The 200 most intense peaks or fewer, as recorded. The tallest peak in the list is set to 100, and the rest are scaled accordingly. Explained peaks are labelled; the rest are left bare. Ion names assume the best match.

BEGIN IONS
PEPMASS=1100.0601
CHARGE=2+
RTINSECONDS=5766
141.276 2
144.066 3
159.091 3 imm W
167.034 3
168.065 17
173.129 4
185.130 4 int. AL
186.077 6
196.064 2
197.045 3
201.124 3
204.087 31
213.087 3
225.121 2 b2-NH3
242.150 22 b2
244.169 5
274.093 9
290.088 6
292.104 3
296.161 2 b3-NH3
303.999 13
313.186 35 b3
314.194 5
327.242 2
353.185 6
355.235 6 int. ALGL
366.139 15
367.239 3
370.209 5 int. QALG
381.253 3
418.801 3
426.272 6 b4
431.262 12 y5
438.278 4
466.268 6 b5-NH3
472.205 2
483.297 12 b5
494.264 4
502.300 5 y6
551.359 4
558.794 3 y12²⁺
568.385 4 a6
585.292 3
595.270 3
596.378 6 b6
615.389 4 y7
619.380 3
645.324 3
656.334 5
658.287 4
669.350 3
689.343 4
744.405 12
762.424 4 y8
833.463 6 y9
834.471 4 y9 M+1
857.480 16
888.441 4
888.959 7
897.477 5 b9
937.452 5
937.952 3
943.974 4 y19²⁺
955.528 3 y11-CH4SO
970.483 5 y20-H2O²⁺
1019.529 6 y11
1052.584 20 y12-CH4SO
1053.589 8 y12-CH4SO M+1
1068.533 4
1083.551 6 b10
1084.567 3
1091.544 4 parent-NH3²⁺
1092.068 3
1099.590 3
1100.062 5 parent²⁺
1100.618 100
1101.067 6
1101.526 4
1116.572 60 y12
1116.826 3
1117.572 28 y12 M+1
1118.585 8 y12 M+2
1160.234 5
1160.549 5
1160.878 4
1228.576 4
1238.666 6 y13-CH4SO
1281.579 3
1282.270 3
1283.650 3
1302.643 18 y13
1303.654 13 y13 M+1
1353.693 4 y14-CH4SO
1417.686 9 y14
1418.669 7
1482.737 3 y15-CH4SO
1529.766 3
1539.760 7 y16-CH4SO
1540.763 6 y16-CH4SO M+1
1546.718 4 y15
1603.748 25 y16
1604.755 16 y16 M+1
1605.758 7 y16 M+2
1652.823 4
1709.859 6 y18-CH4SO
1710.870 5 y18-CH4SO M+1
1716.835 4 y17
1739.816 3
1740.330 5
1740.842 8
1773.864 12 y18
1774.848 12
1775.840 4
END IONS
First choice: IQALGLGEDWPGEAM[Oxidation]LAGGGLK - 99%
PTMs: oxidation on M15
Elemental formula: C97H155N25O31S
Precursor mass error: +0.7 ppm
Matched intensity: 51%
Bond coverage: 15 of 21
Protein: Procollagen-lysine,2-oxoglutarate 5-dioxygenase 1 (PLOD1, O77588)
Taxon: Bos taurus
Observed mass: 2198.106 Da
Stretches of unproven order: I1-Q2, G12-E13, G18-K22

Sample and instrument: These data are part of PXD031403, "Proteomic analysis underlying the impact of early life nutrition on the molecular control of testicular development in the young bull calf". Sample from Bos taurus. The sample: material: testes parenchyma. The digesting enzyme was trypsin. How were the spectra acquired? On Q Exactive, using HCD.